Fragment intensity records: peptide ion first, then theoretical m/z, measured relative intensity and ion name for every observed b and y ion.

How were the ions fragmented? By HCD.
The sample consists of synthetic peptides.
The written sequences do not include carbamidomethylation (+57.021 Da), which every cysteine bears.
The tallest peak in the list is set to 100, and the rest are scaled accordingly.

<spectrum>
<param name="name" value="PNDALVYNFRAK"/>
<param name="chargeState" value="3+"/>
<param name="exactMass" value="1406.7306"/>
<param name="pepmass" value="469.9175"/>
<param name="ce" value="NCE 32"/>
<peak_mz>147.11 212.10 218.15 261.16 318.18 327.13 374.25 398.17 399.72 449.25 505.79 511.25 521.32 541.31 595.80 598.82 610.32 631.32 635.36 655.85 798.43 897.49 1010.58 1081.62</peak_mz>
<rel>3.74 15.78 2.80 2.53 4.50 45.12 8.50 63.62 20.62 9.82 5.76 54.00 32.45 5.39 0.75 5.99 14.20 0.40 80.37 8.63 100.00 29.69 9.69 3.68</rel>
<annotation>"y1" "b2" "y2" "y4^2+" "y5^2+" "b3" "y3" "b4" "y6^2+" "y7^2+" "y8^2+" "b5" "y4" "y9^2+" "b10^2+" "y10^2+" "b6" "b11^2+" "y5" "y11^2+" "y6" "y7" "y8" "y9"</annotation>
</spectrum>

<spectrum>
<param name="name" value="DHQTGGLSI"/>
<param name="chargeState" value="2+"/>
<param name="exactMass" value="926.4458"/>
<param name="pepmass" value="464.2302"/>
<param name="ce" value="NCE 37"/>
<peak_mz>110.07 132.10 219.13 253.09 270.11 381.15 482.20 539.22 596.24 709.33 796.36</peak_mz>
<rel>14.15 92.97 68.99 100.00 5.20 55.08 13.07 6.16 67.82 12.74 4.40</rel>
<annotation>"immonium H" "y1" "y2" "b2" "b5^2+" "b3" "b4" "b5" "b6" "b7" "b8"</annotation>
</spectrum>

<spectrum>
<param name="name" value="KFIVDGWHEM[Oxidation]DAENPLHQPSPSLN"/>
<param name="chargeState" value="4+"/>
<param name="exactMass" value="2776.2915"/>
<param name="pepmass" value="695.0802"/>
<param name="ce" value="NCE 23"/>
<peak_mz>133.06 246.14 276.17 430.23 687.81 722.00 723.33 783.36 787.85 833.38 844.73 844.87 882.42 1018.47 1082.50</peak_mz>
<rel>100.00 19.47 3.00 13.62 8.29 16.26 5.61 86.91 5.81 7.61 96.88 14.61 19.54 7.45 9.37</rel>
<annotation>"y1" "y2" "b2" "y4" "b11^2+" "b18^3+" "b12^2+" "b20^3+" "b13^2+" "y15^2+" "b22^3+" "b14^2+" "b23^3+" "b17^2+" "b18^2+"</annotation>
</spectrum>

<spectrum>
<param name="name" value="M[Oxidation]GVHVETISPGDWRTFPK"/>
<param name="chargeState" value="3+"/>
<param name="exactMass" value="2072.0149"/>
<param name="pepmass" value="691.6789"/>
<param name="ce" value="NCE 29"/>
<peak_mz>147.11 205.06 244.17 304.13 417.73 540.26 552.29 595.80 767.39 770.35 816.92 834.46 883.43 885.45 915.44 963.50 970.47 1006.51 1103.56 1190.60 1239.57</peak_mz>
<rel>71.29 21.52 62.65 24.62 72.75 14.31 100.00 34.86 26.32 45.87 18.36 33.18 37.94 49.63 64.65 25.63 34.30 25.83 71.78 28.61 12.90</rel>
<annotation>"y1" "b2" "y2" "b3" "y6^2+" "b5" "y9^2+" "y10^2+" "y13^2+" "b7" "y14^2+" "y6" "b8" "y15^2+" "b16^2+" "y17^2+" "b9" "y8" "y9" "y10" "b12"</annotation>
</spectrum>

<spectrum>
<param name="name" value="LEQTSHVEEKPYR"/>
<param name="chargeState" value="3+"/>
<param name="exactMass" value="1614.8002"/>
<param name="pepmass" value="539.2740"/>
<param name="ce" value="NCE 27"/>
<peak_mz>175.12 243.13 371.19 435.24 460.75 572.79 623.31 687.34 751.87 821.42</peak_mz>
<rel>4.22 38.40 5.10 7.68 6.57 11.65 38.99 100.00 42.60 6.18</rel>
<annotation>"y1" "b2" "b3" "y3" "y7^2+" "y9^2+" "y10^2+" "y11^2+" "y12^2+" "y6"</annotation>
</spectrum>

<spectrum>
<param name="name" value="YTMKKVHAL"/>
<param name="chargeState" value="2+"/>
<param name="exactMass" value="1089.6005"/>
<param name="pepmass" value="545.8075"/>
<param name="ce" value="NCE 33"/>
<peak_mz>132.10 203.14 265.12 340.20 413.75 439.27 444.74 464.28 480.26 524.25 567.36 652.35 695.46 751.42 826.50 888.48 927.54</peak_mz>
<rel>14.55 31.05 59.52 59.08 55.96 19.35 45.04 100.00 76.07 4.69 47.19 8.26 61.87 9.75 84.62 12.41 24.94</rel>
<annotation>"y1" "y2" "b2" "y3" "y7^2+" "y4" "b7^2+" "y8^2+" "b8^2+" "b4" "y5" "b5" "y6" "b6" "y7" "b7" "y8"</annotation>
</spectrum>

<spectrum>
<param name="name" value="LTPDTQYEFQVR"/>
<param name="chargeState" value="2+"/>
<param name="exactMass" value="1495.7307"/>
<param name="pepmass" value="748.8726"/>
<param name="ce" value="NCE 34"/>
<peak_mz>175.12 215.14 274.19 402.25 427.22 485.24 528.27 535.77 549.31 593.28 641.81 678.36 692.33 841.42 969.48 1070.53 1185.55 1282.61 1383.65</peak_mz>
<rel>38.43 35.30 18.49 22.83 0.61 1.10 0.56 2.41 56.64 0.79 61.77 59.42 5.16 100.00 34.35 61.08 47.34 55.03 0.90</rel>
<annotation>"y1" "b2" "y2" "y3" "b4" "y7^2+" "b5" "y8^2+" "y4" "y9^2+" "y10^2+" "y5" "y11^2+" "y6" "y7" "y8" "y9" "y10" "y11"</annotation>
</spectrum>

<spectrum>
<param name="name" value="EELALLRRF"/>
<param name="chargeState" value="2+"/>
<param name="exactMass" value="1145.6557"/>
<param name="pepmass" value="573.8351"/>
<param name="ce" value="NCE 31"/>
<peak_mz>166.09 259.09 322.19 352.73 372.18 388.25 443.21 444.79 491.30 509.31 775.49 825.48 888.58</peak_mz>
<rel>13.00 58.11 11.98 5.57 19.90 6.60 10.27 100.00 77.20 54.30 11.03 13.42 6.18</rel>
<annotation>"y1" "b2" "y2" "y5^2+" "b3" "y6^2+" "b4" "y7^2+" "b8^2+" "y8^2+" "y6" "b7" "y7"</annotation>
</spectrum>